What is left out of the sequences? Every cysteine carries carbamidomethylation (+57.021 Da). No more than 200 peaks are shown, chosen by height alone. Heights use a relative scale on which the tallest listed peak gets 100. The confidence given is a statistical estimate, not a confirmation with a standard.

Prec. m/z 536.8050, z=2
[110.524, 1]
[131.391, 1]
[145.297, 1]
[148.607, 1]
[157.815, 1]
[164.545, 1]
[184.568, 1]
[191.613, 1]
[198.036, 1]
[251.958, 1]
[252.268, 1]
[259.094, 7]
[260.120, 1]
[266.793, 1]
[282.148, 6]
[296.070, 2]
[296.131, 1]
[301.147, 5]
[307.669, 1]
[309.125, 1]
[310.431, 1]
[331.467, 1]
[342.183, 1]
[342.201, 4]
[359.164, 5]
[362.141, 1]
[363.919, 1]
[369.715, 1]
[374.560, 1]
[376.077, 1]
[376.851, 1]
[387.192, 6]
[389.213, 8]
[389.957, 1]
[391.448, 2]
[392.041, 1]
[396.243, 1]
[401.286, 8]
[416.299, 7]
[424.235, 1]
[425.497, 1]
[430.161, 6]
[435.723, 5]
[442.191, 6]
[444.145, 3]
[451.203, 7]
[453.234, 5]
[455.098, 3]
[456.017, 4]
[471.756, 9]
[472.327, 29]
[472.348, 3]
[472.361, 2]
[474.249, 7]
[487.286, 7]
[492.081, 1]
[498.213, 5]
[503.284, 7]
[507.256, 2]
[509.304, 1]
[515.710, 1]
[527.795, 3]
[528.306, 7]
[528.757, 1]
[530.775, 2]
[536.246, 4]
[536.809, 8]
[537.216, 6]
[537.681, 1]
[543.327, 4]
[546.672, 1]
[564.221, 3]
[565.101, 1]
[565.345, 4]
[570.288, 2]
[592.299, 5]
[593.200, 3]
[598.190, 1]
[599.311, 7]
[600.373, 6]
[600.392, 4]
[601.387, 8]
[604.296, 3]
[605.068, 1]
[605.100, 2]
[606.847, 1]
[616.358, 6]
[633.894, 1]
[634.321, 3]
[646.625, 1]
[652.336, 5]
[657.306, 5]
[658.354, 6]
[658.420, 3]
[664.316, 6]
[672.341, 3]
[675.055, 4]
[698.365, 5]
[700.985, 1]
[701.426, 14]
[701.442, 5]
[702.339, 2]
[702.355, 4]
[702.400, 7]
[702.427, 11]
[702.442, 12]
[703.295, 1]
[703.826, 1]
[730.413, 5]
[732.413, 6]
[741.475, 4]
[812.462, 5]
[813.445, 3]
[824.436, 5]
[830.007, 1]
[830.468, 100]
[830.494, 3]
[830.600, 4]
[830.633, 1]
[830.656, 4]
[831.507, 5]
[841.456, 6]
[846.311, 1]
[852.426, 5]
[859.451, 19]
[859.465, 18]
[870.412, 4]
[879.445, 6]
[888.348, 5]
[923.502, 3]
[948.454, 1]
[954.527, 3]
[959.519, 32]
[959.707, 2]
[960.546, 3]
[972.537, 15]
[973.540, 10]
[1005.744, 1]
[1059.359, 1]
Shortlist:
#1 LEETQALLR (confidence 99%)
Mods: none | Molecular formula: C46H81N13O16 | Precursor error: +2.8 ppm | Explained intensity: 30% | Backbone bonds with an ion: 6 of 8 | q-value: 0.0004 | Source protein: Dynactin subunit 1 (DCTN1, Q14203) | Residues: 998-1006
Fragment annotation: 830.468 is y7+, 959.519 is y8+, 472.327 is y4+, 701.426 is y6+, 471.756 is y8-NH3++, 401.286 is y3+, 812.462 is y7-H2O+, 600.392 is y5+, 527.795 is precursor-H2O++, 813.445 is y7-NH3+

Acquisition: Sample organism: Homo sapiens. Conditions of this sample: strain: HEK293T; material: cell lysate; extract: TiO2 phosphopeptide enrichment. Protein digestion was performed with trypsin.